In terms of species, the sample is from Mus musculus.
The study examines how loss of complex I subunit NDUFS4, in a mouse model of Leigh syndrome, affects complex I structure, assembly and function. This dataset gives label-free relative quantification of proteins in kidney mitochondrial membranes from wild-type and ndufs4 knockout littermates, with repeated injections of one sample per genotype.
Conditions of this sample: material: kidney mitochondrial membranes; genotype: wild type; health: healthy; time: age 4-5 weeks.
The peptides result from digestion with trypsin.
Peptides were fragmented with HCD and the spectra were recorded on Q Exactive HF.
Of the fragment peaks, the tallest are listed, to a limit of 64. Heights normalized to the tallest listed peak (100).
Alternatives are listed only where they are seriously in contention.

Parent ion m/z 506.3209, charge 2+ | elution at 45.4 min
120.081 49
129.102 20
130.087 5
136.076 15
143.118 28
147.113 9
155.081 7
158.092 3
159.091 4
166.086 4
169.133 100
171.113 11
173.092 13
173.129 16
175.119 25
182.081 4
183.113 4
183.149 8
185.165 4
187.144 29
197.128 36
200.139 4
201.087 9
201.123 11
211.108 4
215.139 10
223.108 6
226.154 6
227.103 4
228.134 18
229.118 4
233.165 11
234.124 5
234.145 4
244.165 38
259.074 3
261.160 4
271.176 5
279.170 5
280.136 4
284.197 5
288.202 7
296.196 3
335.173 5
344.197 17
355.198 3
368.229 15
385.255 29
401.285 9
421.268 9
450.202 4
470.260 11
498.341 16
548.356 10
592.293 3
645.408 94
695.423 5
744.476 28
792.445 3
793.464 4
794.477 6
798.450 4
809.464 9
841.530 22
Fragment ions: y1 +R (175.12); y2 +L (288.20); y3 +P (385.26); y4 +I (498.34); y5 +F (645.41); y6 +V (744.48); y7 +P (841.53); y7++ (421.27); b2 +AV (171.11); y1-NH3 (158.09); y2-NH3 (271.18); y3-NH3 (368.23); a2 (143.12); internal-VPV (296.20); internal-PVF (344.20); F immonium (120.08)
Match: AVPVFIPLR
Posterior probability: 0.99
Mass error: -0.4 ppm
Organism: Mus musculus
Residues the ladder does not order: A1-V2